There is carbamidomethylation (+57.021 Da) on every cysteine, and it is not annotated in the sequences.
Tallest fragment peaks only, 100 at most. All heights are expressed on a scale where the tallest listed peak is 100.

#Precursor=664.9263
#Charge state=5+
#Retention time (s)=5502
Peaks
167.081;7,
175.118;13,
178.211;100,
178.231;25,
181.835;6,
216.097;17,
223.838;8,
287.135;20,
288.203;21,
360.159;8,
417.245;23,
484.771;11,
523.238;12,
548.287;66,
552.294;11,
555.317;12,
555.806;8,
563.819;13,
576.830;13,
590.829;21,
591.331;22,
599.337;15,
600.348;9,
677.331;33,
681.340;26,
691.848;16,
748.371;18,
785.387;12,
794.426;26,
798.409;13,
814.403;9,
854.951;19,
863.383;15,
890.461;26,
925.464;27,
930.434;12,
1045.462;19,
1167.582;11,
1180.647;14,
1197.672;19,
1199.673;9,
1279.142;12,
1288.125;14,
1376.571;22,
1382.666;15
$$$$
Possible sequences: {"QEK(gg)RPLFLAPDFDRWLDESDAEMELR": 0.90}
Modified residues: a diglycine remnant of ubiquitin on K3
Formula: C146H222N40O47S
Calculated mass: 3319.5932 Da
Error: +0.6 ppm
Bonds covered: 9 of 25
Taxon: Homo sapiens
Residues whose order the peaks leave open: Q1-L8, P10-S19
Ions assigned: 175.118: y1, 288.203: y2, 417.245: y3, 548.287: y4, 555.317: b8-NH3(2+), 563.819: b8(2+), 590.829: b9-NH3(2+), 591.331: b9-NH3(2+) iso1, 599.337: b9(2+), 677.331: y5, 748.371: y6, 863.383: y7, 1180.647: b9-NH3, 1197.672: b9

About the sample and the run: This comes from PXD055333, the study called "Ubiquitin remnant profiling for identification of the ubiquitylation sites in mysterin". Source species: Homo sapiens. Conditions of this sample: strain: HEK293T; material: cells; genotype: mysterin ATPase mutant (K2426A/K2775A) overexpression; extract: K-ε-GG ubiquitin remnant peptide enrichment. Digest: trypsin. Note that the data were acquired on Orbitrap Fusion Lumos with HCD fragmentation.